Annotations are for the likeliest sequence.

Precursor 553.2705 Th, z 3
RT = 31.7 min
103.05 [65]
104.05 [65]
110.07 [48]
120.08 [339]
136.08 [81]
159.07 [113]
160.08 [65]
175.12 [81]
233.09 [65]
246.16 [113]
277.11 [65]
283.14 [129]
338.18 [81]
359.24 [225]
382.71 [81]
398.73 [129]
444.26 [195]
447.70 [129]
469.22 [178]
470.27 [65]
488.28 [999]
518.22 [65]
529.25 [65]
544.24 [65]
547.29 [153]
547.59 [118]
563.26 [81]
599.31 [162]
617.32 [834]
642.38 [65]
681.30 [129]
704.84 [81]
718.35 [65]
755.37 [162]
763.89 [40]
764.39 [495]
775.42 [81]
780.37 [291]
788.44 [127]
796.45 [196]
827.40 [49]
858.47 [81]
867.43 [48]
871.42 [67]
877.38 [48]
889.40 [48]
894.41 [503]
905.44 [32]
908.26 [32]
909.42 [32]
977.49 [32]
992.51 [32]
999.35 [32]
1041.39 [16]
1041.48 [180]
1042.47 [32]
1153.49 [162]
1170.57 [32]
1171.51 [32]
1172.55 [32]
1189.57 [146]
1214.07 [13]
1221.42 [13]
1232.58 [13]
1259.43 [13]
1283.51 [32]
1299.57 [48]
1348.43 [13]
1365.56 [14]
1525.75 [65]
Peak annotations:
- imm(M), 104.05
- imm(H), 110.07
- imm(F), 120.08
- y1, 175.12
- b2, 233.09
- y2, 246.16
- y3, 359.24
- y6++, 382.71
- b8++, 447.70
- b4, 469.22
- y4-H2O, 470.27
- y4, 488.28
- prec-NH3+++, 547.59
- y5-H2O, 599.31
- y5, 617.32
- b6, 681.30
- y12-NH3++, 704.84
- y13-NH3++, 755.37
- y13++, 763.89
- y6, 764.39
- b7, 780.37
- b8-NH3, 877.38
- b8, 894.41
- y8, 977.49
- b9, 1041.48
- b10-NH3, 1153.49
- y10-NH3, 1172.55
- y10, 1189.57
- b11, 1299.57
Top hit: MTVHPDVNFEELAR
Estimated confidence: secure, 99%
PTMs: none | Error: -2.0 ppm | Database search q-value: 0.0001 | Source protein: 26S protease regulatory subunit 6A like (CEY00_Acc07813, A0A2R6RD81) | Protein's organism: Actinidia chinensis | Neutral mass: 1656.790 Da | Order not shown by the fragments: V3-H4, P5-D6

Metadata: Taxon: Actinidia chinensis. The sample: material: extracellular vesicles from pollen; treatment: germinated pollen; medium: germination medium (10% sucrose, boric acid, calcium nitrate). Digestion protease: trypsin. The experiment used TripleTOF 6600 as its mass spectrometer.